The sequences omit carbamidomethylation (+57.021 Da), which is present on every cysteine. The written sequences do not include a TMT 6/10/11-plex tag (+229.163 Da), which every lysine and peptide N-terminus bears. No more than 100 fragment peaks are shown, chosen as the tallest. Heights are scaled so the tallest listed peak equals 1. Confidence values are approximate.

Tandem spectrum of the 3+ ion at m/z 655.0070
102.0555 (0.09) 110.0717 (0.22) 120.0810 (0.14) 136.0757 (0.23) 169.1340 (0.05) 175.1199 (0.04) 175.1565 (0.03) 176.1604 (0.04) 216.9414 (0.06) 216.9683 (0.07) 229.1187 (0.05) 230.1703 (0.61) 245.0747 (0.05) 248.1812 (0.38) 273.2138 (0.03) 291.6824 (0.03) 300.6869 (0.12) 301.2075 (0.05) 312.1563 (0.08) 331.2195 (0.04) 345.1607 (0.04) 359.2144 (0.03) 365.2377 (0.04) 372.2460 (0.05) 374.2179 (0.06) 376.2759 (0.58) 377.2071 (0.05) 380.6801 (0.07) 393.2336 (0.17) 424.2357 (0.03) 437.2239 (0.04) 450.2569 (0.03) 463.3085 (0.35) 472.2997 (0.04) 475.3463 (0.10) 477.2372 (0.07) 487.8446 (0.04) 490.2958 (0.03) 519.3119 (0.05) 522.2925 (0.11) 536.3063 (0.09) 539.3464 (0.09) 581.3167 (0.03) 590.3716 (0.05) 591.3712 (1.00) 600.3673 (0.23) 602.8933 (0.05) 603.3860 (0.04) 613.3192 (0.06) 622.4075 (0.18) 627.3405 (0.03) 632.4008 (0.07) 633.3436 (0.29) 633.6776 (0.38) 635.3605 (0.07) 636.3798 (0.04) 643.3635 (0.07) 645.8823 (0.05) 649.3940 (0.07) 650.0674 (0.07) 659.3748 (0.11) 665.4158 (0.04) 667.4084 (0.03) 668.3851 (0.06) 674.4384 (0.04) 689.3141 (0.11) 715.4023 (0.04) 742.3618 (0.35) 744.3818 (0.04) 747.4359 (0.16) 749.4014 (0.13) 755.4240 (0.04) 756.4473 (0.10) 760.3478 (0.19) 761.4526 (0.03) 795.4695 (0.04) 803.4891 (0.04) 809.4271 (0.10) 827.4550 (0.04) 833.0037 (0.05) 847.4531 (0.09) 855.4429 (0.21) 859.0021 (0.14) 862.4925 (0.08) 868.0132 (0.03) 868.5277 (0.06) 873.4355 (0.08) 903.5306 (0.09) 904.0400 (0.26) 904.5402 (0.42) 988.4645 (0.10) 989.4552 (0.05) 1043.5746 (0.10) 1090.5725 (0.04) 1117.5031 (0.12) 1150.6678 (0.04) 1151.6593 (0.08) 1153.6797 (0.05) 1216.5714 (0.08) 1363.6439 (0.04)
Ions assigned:
mz,ion
376.28,y1
463.31,y2
600.37,y3
300.69,y3++
747.44,y4
374.22,y4++
1090.57,y7
477.24,b2
689.31,b4
760.35,b5
873.44,b6
988.46,b7
1117.50,b8
1216.57,b9
1363.64,b10
291.68,y3-H2O++
102.06,Imm-E
110.07,Imm-H
120.08,Imm-F
230.17,cleaved tag
Leading candidate: SCPDAIDEVFHSK
Probability correct: 99%
Close rivals: none found
Mods: only the fixed ones
Formula: C80[13C]8H137N19[15N]2O27S
Theoretical neutral mass: 1961.9923 Da
Intensity explained: 30%
Bond coverage: 10 of 12
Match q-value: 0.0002
Neutral mass: 1961.999 Da

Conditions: Organism of origin: Rattus norvegicus. Conditions of this sample: material: adenohypophysis; multiplexed conditions: negative control and GnRH (gonadorelin) treated. Digestion enzyme: trypsin. Spectra were recorded on Q Exactive HF using HCD fragmentation.